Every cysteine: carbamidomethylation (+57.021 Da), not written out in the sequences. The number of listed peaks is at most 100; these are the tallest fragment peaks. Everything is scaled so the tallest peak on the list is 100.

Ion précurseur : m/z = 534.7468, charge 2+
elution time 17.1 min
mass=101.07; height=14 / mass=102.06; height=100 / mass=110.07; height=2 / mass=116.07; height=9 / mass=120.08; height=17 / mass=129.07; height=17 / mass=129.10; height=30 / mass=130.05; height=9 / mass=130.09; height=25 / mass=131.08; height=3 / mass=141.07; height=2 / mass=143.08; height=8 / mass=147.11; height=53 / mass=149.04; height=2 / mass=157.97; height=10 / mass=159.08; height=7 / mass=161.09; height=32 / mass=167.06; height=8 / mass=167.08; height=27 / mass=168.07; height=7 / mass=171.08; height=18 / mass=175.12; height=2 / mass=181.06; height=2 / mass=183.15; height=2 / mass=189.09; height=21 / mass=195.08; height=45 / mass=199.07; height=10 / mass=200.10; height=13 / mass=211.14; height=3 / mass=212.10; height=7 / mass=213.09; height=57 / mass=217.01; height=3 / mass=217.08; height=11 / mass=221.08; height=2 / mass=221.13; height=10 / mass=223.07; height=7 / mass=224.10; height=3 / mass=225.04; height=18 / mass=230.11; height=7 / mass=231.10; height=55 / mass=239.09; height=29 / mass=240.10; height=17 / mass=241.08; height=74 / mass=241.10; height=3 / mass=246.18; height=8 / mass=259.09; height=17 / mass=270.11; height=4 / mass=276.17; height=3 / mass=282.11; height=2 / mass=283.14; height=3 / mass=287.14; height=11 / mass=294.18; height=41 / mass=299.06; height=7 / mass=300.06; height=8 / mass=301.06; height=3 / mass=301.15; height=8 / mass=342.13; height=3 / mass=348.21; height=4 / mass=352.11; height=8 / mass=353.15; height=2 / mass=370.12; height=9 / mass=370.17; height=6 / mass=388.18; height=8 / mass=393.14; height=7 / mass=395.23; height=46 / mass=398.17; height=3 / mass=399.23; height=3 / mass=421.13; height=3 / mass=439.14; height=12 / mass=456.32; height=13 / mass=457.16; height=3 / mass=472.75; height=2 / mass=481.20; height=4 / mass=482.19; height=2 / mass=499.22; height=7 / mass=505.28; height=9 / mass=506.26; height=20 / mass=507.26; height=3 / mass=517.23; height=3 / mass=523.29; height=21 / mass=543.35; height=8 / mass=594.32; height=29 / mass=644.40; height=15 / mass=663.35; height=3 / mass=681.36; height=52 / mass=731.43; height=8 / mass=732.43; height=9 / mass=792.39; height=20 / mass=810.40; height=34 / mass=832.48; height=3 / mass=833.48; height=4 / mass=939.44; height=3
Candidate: EEESAQTFK
Estimated confidence: secure, 99%
PTMs: none
Calculated mass: 1067.4771 Da
Error: +1.8 ppm
Matched intensity: 60%
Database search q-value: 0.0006
Peak labels:
147.11  y1
294.18  y2
395.23  y3
523.29  y4
594.32  y5
681.36  y6
810.40  y7
939.44  y8
259.09  b2
129.10  y1-18
130.09  y1-17
276.17  y2-18
505.28  y4-18
506.26  y4-17
663.35  y6-18
792.39  y7-18
241.08  b2-18
370.12  b3-18
457.16  b4-18
102.06  a1
231.10  a2
131.08  internal-SA-28
141.07  internal-SA-18
159.08  internal-SA
189.09  internal-ES-28
199.07  internal-ES-18
200.10  internal-AQ
212.10  internal-QT-18
217.08  internal-ES
230.11  internal-QT
283.14  internal-AQT-18
287.14  internal-SAQ
301.15  internal-AQT
388.18  internal-SAQT
101.07  immonium Q
120.08  immonium F

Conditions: Conditions of this sample: organism: Mycobacterium smegmatis; material: cell lysate immunoprecipitate; treatment: anti-FLAG pull-down; time: 12 h growth. Digestion enzyme: trypsin. Run on orbitrap, fragmented with HCD.